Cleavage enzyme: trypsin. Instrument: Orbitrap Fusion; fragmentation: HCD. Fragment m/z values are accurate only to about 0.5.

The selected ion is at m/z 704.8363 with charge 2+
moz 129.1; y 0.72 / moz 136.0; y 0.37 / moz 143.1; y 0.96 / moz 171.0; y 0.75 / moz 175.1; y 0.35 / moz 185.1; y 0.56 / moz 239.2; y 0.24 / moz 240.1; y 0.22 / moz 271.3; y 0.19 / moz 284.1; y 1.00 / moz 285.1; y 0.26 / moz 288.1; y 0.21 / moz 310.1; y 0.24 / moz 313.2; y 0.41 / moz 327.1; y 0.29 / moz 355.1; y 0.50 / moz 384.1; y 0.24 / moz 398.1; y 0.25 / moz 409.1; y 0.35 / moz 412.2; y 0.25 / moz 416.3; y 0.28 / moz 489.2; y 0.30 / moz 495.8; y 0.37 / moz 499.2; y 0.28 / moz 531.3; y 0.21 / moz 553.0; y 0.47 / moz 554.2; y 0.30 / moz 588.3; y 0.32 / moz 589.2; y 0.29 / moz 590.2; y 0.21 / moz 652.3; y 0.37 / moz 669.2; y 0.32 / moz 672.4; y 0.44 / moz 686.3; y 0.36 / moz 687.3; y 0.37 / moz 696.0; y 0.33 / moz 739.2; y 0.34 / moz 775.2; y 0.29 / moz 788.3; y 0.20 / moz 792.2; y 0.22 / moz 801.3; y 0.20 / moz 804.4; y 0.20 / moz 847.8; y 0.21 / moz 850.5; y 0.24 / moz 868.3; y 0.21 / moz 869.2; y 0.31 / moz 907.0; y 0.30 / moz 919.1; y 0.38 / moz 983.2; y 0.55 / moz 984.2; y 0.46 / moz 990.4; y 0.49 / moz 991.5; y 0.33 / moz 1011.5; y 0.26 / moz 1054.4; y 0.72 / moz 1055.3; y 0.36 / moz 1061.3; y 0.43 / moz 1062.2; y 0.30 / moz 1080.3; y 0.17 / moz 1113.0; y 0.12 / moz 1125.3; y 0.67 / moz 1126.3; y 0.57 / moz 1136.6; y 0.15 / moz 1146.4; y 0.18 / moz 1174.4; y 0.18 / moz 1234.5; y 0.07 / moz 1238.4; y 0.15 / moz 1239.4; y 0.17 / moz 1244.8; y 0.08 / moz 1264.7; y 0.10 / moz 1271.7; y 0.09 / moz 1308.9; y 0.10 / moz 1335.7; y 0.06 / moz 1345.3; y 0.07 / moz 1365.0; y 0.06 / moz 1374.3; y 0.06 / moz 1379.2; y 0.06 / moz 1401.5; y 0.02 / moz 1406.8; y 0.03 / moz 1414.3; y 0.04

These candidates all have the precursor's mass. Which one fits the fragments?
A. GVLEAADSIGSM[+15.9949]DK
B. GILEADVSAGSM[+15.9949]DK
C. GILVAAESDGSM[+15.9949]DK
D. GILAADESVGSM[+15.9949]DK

Selected: D, GILAADESVGSM[+15.9949]DK. b and y ions that find a matching peak: 4 for A, 8 for B, 7 for C and 13 for D.

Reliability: 0.99
Fragment ions:
129.1 y1-H2O
143.1 a2
171.0 b2
284.1 b3
327.1 a4
355.1 b4
398.1 a5
409.1 y3
553.0 y5
652.3 y6
696.0 parent-H2O++
739.2 y7
868.3 y8
983.2 y9
1054.4 y10
1055.3 y10 iso1
1125.3 y11
1126.3 y11 iso1
1234.5 a13
1238.4 y12